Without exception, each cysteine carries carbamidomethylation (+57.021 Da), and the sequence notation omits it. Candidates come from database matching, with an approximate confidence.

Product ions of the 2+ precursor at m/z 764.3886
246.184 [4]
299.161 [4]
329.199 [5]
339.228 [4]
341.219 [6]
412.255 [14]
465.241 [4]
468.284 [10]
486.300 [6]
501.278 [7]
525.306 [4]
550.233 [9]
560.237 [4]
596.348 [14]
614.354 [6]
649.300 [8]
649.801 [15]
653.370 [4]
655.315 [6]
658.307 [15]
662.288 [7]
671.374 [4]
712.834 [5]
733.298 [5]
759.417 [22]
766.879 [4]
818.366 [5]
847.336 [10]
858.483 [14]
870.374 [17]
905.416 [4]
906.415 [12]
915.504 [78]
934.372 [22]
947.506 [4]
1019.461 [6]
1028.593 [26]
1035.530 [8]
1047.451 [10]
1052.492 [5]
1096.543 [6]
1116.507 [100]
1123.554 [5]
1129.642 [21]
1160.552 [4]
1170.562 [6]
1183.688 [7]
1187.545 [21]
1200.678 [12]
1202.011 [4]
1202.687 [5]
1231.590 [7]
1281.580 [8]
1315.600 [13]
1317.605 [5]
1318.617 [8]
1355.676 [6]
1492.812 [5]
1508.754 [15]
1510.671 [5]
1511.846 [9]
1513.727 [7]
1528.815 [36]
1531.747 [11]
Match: LVQAPNSYFM[Oxidation]DVK
Match probability: 0.99
Formula: C69H106N16O21S; Theoretical neutral mass: 1526.7439 Da; Precursor mass error: +12.3 ppm; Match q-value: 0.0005; Observed mass: 1526.763 Da; Residues whose order the peaks leave open: L1-V2, F9-D11, V12-K13
Peaks accounted for:
mz,ion
246.184,y2
341.219,b3
412.255,b4
550.233,y9-NH3^2
649.300,y11-H2O^2
649.801,y11-NH3^2
655.315,y5
658.307,y11^2
818.366,y6
905.416,y7
1019.461,y8
1116.507,y9
1123.554,y10-CH4SO
1187.545,y10
1315.600,y11
Another precursor seems to contribute: AASVATIGVQLNTGAR [z=2] - b7 614.354, b8 671.374, y7 759.417, y8 858.483, y9 915.504, y10 1028.593, y11 1129.642, y12 1200.678

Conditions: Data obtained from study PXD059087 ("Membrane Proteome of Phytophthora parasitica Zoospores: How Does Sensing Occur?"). This sample is of Phytophthora nicotianae origin. Experimental condition: material: zoospore flagella membrane fraction; time: zoospore stage; medium: V8 liquid medium, then 2% water agar for 7 days, zoospores released in water; extract: membrane-enriched (Mem-PER), SDS-PAGE gel band in-gel tryptic digest. Protease: trypsin. Analysis was carried out on timsTOF Pro.